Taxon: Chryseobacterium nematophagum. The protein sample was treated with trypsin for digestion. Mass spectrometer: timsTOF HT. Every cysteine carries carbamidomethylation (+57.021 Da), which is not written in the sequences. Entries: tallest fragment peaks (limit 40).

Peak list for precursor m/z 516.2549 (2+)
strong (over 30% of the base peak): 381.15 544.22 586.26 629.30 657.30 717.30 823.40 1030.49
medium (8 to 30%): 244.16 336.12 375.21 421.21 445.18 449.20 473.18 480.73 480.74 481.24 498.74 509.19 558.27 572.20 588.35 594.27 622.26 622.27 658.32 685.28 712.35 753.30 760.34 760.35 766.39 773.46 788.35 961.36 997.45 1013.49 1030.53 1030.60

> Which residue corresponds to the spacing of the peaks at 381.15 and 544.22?
With a residue mass of 163.06, tyrosine (Y) matches the gap of 163.07.

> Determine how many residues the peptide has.
9 residues.

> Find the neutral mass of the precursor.
The m/z less the proton mass (1.00728), all multiplied by 2, is 1030.495 Da.

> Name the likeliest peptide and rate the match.
AHGDYIMPK
Reliability: 0.99

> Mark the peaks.
y2 (244.16) | int(GDY) (336.12) | y3 (375.21) | b4 (381.15) | int(GDYI) (449.20) | int(HGDY) (473.18) | y8^2 (480.73) | b5 (544.22) | a6 (629.30) | b6 (657.30) | y6 (766.39) | b7 (788.35) | y7 (823.40)

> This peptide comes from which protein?
Methionine--tRNA ligase (metG, A0A3M7LAG3), residues 311 to 319.

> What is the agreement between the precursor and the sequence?
The calculated m/z equals 516.2526; accordingly, the error equals +4.5 ppm.

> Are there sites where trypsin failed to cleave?
It has none.